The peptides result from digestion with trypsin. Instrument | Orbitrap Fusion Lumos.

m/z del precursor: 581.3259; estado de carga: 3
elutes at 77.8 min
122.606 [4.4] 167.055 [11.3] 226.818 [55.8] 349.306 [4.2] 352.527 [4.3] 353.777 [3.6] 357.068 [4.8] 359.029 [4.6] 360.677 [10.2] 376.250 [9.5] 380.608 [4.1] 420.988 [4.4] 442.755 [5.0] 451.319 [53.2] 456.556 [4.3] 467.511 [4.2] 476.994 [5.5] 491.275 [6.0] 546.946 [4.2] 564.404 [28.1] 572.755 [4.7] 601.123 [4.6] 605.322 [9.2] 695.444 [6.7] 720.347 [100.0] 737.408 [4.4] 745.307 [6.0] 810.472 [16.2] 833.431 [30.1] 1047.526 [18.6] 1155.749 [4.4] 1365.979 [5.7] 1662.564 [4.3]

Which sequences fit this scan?
(tmtpro)-ADNDLVDMIK(tmtpro)
Estimated confidence: 99%

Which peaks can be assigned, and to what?
b1 = 376.250, y1 = 451.319, b2 = 491.275, y2 = 564.404, b3 = 605.322, y3 = 695.444, b4 = 720.347, y4 = 810.472, b5 = 833.431, b7 = 1047.526